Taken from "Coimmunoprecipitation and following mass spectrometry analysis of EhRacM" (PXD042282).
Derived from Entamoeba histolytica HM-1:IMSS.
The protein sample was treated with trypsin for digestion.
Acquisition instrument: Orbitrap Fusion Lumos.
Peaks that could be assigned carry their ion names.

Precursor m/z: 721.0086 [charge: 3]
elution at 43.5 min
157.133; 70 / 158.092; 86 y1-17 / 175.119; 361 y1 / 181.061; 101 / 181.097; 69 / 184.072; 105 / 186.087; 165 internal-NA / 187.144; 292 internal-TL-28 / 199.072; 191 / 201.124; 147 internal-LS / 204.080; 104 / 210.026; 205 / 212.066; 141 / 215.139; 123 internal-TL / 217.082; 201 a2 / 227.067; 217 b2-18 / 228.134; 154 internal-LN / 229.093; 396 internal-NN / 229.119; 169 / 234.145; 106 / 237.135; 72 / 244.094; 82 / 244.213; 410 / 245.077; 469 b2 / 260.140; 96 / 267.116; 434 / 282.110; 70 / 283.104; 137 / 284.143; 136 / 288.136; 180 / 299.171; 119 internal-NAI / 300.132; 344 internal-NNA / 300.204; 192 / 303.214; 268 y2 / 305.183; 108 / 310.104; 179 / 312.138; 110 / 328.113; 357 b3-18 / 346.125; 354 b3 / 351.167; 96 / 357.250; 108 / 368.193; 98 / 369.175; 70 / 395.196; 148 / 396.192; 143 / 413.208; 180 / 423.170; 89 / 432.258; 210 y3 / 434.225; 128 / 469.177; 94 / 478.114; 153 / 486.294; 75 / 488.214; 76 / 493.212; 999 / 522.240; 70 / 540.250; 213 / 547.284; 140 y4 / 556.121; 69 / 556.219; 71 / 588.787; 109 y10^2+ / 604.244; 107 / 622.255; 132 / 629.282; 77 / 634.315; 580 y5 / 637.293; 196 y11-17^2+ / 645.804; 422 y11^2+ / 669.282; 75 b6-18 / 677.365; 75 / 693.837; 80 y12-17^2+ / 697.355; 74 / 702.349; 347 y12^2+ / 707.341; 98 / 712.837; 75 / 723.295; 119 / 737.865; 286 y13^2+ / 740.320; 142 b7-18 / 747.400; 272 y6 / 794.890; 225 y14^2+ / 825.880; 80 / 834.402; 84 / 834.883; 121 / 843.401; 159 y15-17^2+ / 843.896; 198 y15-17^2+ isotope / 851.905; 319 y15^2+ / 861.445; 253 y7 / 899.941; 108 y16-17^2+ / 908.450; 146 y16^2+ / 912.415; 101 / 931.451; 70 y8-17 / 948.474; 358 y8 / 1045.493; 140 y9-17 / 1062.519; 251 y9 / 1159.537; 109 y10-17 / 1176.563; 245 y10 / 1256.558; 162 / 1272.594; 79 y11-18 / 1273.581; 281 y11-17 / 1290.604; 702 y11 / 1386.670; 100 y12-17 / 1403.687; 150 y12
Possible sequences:
#1 EDTLNNAINNNSNLSDEKR, very strong, 99%
Mods: none
Molecular formula: C85H141N29O37
Calculated monoisotopic mass: 2160.0043 Da
Error: -0.2 ppm
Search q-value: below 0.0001
From protein: V-type proton ATPase subunit H (EHI_068750, C4LU65)
Location: 18-36
Species: Entamoeba histolytica
Observed mass: 2160.004 Da
Residues whose order the peaks leave open: E1-D2